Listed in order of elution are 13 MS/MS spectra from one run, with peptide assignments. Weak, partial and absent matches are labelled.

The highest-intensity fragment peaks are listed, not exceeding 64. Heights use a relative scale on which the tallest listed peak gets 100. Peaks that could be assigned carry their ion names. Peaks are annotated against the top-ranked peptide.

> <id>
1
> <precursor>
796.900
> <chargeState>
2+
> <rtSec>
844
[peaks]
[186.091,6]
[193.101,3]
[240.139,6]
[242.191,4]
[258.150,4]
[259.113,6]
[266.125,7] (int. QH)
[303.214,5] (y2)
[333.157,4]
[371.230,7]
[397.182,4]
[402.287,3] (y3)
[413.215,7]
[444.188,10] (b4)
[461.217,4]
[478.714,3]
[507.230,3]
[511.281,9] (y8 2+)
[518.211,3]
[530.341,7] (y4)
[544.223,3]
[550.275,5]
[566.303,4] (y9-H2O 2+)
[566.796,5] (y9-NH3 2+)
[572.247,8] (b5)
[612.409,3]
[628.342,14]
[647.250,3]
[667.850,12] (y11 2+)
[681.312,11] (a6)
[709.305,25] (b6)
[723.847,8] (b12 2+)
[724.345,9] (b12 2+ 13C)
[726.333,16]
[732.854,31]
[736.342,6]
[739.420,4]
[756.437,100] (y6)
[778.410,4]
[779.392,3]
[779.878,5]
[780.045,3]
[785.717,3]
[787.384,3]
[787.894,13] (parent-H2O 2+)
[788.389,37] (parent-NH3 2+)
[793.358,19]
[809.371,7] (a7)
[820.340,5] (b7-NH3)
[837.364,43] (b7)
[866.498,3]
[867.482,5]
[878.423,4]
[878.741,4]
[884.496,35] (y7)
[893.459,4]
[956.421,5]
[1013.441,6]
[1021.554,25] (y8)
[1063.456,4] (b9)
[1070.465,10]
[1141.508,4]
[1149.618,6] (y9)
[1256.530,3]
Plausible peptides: {"FQ(-17.03)GQQHQPEQVRK": 0.60, "FQGQ(-17.03)QHQPEQVRK": 0.05}
The doubt is over which residue is modified.
Precursor neutral mass: 1591.785 Da

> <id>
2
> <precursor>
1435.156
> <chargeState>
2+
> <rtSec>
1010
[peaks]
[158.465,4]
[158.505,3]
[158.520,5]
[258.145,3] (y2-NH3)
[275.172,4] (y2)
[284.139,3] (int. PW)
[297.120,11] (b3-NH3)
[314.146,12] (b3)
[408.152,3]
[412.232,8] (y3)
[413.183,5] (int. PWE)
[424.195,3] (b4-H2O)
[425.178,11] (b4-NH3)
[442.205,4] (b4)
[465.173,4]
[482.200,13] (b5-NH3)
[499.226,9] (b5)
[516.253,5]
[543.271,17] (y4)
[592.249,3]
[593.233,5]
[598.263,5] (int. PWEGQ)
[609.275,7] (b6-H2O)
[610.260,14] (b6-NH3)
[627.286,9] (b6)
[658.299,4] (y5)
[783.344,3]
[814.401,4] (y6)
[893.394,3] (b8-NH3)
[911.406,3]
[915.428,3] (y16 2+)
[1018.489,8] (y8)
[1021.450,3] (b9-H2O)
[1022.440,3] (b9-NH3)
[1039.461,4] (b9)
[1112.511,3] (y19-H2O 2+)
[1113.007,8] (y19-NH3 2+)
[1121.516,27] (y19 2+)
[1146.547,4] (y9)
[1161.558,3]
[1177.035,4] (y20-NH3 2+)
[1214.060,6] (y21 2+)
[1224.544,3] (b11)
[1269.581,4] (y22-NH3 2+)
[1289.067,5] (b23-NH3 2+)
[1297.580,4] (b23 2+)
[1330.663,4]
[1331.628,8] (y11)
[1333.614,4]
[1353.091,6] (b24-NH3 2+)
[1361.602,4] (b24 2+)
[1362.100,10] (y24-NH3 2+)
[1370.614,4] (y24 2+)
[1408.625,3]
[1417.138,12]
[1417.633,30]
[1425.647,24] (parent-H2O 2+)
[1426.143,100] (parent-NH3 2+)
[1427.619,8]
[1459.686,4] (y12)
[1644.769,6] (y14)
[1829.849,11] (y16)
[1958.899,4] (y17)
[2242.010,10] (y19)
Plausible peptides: {"QGQQGQPWEGQGQQGQQGFRDMHQK picked at isotope +1": 0.99}
Mods: none
Precursor neutral mass: 2868.297 Da (M+1 peak)

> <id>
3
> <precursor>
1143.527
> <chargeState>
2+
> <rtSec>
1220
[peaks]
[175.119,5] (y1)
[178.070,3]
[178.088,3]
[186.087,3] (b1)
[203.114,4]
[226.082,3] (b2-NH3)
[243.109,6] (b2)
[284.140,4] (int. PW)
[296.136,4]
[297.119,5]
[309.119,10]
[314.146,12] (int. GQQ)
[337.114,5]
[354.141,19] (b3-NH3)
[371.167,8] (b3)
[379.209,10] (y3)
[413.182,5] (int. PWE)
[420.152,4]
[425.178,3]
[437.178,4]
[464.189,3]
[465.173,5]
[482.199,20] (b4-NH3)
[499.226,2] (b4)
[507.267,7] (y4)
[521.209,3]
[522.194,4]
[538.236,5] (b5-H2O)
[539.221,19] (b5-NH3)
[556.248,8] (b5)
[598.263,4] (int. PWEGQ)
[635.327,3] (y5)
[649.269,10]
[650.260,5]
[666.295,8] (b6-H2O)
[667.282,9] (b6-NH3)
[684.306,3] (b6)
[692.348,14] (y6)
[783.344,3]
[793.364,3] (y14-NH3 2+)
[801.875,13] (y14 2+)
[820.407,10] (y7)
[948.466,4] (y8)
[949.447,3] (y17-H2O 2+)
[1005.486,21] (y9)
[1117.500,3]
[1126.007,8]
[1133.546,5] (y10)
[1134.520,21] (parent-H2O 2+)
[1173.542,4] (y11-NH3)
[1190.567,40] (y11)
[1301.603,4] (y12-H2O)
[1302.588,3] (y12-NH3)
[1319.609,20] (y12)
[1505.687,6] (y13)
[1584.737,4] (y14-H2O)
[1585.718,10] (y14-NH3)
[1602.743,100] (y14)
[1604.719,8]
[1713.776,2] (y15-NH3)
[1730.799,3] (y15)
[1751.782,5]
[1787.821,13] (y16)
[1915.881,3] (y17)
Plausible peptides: {"(+57.02)-QGQQGQPWEGQGQQGQQGFR": 0.35}
Precursor neutral mass: 2285.039 Da

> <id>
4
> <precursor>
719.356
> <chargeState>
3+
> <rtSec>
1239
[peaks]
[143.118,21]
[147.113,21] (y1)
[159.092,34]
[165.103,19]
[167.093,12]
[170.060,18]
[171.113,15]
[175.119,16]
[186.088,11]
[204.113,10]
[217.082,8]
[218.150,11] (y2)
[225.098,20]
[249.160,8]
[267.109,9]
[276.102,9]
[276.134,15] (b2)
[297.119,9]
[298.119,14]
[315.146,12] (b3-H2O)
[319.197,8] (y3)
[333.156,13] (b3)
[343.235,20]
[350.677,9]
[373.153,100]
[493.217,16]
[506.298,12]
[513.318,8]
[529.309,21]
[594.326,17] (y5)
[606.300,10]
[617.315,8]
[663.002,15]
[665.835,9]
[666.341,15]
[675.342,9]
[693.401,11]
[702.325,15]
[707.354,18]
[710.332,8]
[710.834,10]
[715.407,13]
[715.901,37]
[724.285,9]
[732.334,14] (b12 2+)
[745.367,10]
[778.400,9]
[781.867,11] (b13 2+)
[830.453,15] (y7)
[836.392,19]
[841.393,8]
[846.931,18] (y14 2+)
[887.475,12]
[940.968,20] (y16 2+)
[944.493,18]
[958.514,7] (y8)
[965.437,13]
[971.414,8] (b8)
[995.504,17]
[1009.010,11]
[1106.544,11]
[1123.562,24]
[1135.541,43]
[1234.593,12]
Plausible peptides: {"FQGMH(+57.02)GQQQVQHVFQTAK": 0.45}
Precursor neutral mass: 2155.046 Da

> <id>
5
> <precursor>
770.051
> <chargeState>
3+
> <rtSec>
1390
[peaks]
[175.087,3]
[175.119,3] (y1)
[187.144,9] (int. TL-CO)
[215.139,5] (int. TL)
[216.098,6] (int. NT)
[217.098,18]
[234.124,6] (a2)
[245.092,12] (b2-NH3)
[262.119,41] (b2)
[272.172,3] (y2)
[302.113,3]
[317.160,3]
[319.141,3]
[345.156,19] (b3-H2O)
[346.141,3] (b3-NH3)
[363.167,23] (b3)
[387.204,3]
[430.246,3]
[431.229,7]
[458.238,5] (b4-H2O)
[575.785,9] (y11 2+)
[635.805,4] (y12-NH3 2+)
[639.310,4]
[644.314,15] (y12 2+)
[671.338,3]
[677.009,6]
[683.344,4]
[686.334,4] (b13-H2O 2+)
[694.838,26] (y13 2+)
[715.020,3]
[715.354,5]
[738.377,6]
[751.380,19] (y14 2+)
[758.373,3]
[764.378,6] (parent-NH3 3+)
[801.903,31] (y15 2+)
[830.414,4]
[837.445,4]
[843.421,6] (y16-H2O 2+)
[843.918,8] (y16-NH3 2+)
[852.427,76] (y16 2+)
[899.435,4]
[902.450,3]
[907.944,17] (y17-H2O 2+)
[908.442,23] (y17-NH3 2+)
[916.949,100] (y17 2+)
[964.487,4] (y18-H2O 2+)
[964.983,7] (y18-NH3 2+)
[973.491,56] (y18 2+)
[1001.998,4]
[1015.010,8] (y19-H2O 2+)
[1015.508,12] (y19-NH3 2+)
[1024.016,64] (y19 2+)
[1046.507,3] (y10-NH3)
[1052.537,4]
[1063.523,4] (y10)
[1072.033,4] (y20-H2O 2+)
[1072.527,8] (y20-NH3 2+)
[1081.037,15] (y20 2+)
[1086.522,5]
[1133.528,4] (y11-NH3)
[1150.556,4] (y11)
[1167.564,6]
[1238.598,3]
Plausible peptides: {"FNTLETTLTHSSGP(+15.99)ASYGRPR": 0.70}
Precursor neutral mass: 2307.131 Da

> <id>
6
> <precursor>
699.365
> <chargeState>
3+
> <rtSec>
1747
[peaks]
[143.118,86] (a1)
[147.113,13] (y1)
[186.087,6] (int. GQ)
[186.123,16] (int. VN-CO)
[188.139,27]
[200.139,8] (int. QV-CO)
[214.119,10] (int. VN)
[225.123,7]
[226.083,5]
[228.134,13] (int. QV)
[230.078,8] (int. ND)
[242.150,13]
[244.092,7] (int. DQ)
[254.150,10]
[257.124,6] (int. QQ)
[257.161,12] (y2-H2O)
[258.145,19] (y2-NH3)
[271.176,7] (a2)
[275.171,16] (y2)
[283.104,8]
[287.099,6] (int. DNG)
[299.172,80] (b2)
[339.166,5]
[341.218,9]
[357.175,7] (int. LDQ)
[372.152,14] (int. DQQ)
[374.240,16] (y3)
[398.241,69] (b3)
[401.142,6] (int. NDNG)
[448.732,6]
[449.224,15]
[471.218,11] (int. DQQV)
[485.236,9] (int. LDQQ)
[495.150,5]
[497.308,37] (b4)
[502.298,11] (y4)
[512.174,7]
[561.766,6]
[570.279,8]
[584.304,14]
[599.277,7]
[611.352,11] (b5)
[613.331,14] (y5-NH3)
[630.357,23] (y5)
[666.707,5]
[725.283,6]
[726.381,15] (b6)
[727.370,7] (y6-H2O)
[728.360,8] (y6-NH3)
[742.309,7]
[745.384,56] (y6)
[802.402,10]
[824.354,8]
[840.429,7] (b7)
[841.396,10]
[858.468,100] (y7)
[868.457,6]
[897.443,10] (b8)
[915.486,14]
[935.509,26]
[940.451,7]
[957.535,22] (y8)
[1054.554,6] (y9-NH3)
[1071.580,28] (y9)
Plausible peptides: {"(+57.02)-IQVVNDNGQNVLDQQVQK": 0.75}
Precursor neutral mass: 2095.073 Da

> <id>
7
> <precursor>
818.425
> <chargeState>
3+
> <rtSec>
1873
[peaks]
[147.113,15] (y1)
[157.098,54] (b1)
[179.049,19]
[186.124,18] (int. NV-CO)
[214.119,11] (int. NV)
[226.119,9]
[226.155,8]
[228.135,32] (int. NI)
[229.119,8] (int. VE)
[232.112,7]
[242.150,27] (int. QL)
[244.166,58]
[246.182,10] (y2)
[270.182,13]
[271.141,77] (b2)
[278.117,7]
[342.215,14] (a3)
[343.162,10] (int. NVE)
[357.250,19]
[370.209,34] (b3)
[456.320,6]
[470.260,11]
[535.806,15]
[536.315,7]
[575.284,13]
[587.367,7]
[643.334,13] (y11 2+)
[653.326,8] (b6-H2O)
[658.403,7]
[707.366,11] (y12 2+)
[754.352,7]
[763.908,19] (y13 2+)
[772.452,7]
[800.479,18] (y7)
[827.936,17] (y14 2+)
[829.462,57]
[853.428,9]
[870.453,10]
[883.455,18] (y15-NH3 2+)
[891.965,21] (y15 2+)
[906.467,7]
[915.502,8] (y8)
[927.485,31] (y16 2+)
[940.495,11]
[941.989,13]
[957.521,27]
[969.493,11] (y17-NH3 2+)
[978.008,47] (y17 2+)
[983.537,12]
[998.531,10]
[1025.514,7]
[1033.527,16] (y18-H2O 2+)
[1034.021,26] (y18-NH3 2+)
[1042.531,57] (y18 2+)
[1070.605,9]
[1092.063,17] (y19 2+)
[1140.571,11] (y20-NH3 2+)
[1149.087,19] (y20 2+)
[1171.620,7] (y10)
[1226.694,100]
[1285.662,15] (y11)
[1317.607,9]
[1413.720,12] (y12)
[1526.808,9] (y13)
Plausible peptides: {"(+43.01)-INVETAQQLQNQQDNRGNIVK": 0.85}
Mods: carbamylation on the N-terminus
Organism: Arabidopsis thaliana
Precursor neutral mass: 2452.253 Da

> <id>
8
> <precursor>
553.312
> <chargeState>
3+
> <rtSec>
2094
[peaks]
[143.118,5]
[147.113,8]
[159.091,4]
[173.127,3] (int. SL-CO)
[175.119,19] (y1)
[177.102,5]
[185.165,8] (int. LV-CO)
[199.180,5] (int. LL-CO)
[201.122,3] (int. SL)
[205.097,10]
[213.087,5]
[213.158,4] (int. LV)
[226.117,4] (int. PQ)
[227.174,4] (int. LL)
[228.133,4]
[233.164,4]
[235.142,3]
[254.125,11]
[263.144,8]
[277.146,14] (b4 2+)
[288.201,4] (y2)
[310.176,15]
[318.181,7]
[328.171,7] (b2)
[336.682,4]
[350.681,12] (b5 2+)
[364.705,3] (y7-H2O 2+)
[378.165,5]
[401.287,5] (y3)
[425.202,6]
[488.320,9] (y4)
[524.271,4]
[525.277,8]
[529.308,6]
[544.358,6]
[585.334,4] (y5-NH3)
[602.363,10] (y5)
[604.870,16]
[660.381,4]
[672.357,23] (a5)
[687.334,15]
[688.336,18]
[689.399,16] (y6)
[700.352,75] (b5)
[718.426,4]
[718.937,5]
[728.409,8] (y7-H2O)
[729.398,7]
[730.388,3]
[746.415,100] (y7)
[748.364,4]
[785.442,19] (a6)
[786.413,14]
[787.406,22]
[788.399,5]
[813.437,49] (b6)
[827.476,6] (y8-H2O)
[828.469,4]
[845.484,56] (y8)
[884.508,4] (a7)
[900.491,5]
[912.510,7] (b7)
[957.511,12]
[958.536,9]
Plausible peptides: {"(+57.02)-NRPQFLVGSNSLLR": 0.70}
Precursor neutral mass: 1656.914 Da

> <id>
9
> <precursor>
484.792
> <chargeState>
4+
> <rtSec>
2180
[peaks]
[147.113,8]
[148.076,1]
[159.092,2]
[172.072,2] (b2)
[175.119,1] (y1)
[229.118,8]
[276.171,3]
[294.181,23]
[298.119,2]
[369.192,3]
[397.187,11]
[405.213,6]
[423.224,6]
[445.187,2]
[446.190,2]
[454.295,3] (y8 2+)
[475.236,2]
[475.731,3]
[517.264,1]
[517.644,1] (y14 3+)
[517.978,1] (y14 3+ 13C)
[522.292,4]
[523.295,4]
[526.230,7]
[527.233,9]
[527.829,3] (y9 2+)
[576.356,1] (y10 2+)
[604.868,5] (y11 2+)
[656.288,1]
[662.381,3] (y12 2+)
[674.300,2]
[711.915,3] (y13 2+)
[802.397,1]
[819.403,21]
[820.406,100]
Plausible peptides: {"GNIVKVN(+0.98)GPFGVIRPPLR picked at isotope +2": 0.90}
Mods: deamidation on N7
Organism: Arabidopsis thaliana
Precursor neutral mass: 1935.139 Da (M+2 peak)

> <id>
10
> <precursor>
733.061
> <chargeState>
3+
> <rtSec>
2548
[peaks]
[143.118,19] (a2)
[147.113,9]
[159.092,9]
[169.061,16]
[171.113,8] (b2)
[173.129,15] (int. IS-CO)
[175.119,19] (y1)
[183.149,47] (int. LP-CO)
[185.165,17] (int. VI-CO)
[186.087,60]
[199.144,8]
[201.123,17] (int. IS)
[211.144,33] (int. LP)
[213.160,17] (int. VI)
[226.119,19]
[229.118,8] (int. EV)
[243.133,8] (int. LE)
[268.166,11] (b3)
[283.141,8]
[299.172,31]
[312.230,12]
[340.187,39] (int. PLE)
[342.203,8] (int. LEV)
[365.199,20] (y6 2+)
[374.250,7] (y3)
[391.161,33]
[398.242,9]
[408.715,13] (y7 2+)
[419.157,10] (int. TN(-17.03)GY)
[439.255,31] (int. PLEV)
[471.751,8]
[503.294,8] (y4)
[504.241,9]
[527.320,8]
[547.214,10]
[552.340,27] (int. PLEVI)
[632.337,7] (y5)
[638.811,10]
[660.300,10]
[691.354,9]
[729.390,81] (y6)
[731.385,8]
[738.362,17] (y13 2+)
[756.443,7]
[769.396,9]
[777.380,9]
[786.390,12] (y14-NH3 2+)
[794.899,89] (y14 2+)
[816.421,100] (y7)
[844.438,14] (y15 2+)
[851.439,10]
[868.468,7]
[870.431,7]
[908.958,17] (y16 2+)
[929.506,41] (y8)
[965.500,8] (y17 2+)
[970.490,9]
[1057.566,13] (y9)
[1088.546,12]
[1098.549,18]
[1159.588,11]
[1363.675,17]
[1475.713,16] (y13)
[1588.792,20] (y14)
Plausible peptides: {"GLPLEVITN(-17.03)GYQISPEEAKR": 0.70}
Precursor neutral mass: 2196.161 Da

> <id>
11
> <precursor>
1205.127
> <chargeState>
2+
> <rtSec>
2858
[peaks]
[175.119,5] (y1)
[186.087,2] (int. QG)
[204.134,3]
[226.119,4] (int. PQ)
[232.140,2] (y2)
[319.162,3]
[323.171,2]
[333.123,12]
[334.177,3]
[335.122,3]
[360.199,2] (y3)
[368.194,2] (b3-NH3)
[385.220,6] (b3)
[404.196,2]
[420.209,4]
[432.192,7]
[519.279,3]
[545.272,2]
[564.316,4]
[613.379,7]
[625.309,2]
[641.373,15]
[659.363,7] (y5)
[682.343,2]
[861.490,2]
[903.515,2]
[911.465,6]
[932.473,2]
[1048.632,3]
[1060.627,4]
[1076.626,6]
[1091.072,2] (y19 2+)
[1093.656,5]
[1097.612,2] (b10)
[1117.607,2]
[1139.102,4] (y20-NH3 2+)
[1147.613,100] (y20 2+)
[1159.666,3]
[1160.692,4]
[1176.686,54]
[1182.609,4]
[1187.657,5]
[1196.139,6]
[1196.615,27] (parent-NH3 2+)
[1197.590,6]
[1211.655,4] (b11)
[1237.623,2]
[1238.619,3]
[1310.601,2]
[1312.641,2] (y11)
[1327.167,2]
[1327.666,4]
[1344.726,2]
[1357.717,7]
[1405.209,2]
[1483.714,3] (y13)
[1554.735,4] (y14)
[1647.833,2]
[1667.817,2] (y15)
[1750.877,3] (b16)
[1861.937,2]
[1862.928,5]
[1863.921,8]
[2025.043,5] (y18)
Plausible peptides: {"N(+0.98)LRPFLIAGNNPQGQEWLQGR": 0.99}
Mods: deamidation on N1
Organism: Arabidopsis thaliana
Precursor neutral mass: 2408.239 Da

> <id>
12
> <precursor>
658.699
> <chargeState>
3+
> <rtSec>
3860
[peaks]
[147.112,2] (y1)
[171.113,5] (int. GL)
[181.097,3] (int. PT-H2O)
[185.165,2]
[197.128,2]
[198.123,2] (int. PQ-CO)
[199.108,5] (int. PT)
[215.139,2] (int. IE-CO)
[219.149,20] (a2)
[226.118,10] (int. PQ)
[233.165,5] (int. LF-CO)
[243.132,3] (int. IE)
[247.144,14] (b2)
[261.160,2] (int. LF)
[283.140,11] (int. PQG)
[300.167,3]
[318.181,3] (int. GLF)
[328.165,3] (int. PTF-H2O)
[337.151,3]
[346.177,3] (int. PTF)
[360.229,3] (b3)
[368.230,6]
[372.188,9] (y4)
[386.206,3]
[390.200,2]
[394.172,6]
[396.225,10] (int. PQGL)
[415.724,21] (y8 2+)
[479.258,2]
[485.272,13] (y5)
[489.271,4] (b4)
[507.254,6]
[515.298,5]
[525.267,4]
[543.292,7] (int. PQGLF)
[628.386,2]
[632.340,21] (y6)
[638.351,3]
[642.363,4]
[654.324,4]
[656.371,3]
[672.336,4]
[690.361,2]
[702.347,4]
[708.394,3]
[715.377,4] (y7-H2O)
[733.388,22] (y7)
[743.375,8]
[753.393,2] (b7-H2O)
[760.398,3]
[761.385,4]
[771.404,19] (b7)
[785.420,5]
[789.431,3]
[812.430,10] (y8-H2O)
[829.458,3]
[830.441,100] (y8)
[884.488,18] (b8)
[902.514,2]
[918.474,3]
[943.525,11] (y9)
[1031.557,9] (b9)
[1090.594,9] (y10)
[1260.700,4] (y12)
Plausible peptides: {"FVIEPQGLFLPTFLN(-17.03)AGK": 0.70}
Precursor neutral mass: 1973.075 Da

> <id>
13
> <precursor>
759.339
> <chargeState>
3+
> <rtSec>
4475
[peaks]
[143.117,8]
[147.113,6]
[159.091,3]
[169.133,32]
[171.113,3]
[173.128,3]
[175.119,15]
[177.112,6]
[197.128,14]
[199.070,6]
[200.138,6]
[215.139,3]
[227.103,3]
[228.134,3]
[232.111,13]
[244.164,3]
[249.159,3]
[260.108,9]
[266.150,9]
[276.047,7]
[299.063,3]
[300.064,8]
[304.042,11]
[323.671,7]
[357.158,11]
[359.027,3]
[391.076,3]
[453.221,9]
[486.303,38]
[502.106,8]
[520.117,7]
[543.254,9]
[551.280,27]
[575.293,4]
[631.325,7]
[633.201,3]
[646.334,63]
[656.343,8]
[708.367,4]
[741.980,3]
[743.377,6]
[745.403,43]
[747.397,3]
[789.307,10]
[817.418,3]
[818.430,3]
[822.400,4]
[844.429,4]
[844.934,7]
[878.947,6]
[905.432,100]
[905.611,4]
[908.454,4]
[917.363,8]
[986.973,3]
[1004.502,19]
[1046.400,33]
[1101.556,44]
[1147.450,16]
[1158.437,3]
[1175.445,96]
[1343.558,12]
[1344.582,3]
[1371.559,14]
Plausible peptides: no confident match
Precursor neutral mass: 2274.995 Da

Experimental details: Sample source (organism): Arabidopsis thaliana. Protein cleavage by trypsin. Peptides were fragmented with HCD and the spectra were recorded on Q Exactive HF.